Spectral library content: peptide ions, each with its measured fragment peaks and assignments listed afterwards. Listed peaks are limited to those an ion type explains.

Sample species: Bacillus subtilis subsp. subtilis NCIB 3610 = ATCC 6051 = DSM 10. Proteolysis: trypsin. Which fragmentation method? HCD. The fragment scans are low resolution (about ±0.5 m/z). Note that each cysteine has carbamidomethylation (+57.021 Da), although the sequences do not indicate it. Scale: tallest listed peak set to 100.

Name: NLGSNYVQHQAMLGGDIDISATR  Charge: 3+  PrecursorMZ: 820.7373
[228.17,51] <b2+>
[259.11,9] <y2-NH3+>
[276.23,10] <y2+>
[285.19,15] <b3+>
[372.20,10] <b4+>
[434.23,27] <y4+>
[547.18,46] <y5+>
[632.19,11] <b6-NH3+>
[649.17,9] <b6+>
[662.21,32] <y6+>
[663.20,10] <y6+ iso1>
[672.38,9] <b12++>
[730.25,9] <b7-H2O+>
[775.37,36] <y7+>
[792.77,12] <y15++>
[947.34,27] <y9+>
[1004.41,80] <y10+>
[1005.49,26] <y10+ iso1>
[1013.33,11] <b9+>
[1044.87,16] <y19++>
[1117.35,100] <y21++ or y11+>
Confidence: 99%

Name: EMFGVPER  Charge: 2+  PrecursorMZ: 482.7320
[233.09,32] <a2+>
[243.09,6] <b2-H2O+>
[261.08,12] <b2+>
[304.21,5] <y2+>
[383.12,4] <y3-H2O+>
[384.14,16] <y3-NH3+>
[390.09,23] <b3-H2O+>
[391.19,6] <b3-H2O+ iso1>
[401.14,100] <y3+>
[402.20,14] <y3+ iso1>
[447.17,20] <b4-H2O+>
[448.09,4] <b4-H2O+ iso1>
[465.13,5] <b4+>
[500.17,11] <y4+>
[557.27,57] <y5+>
[558.28,11] <y5+ iso1>
[704.26,59] <y6+>
[705.25,16] <y6+ iso1>
[790.37,3] <b7+>
[818.33,4] <y7-NH3+>
Confidence: 99%

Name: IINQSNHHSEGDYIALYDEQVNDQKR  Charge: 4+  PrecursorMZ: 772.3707
[227.14,39] <b2+>
[303.16,13] <y2+>
[414.25,13] <y3-NH3+>
[431.20,61] <y3+>
[432.18,15] <y3+ iso1>
[508.95,14] <y8++>
[546.13,28] <y4+>
[643.19,20] <y16+++ or y5-NH3+>
[647.98,37] <y10++>
[660.30,89] <y5+>
[661.31,32] <y5+ iso1>
[666.93,83] <b12++>
[704.41,14] <y11++>
[748.56,100] <b13++>
[759.33,67] <y6+>
[760.36,24] <y6+ iso1>
[796.50,13] <y13++>
[805.21,44] <b14++>
[840.29,45] <b15++>
[870.36,22] <y7-NH3+>
[887.36,39] <y7+>
[888.40,21] <y7+ iso1>
[897.09,13] <b16++>
[1016.50,43] <y8+>
[1017.46,20] <y8+ iso1>
[1114.45,14] <y9-NH3+>
[1131.54,77] <y9+>
[1132.52,31] <y9+ iso1>
Confidence: 99%

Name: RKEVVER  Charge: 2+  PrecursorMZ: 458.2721
[268.22,15] <b2-NH3+>
[304.17,8] <y2+>
[397.17,8] <b3-NH3+>
[403.16,19] <y3+>
[414.19,15] <b3+>
[449.60,36] <precursor-H2O++>
[502.28,15] <y4+>
[613.25,21] <y5-H2O+>
[631.31,12] <y5+>
[742.46,100] <y6-NH3+>
Confidence: 98%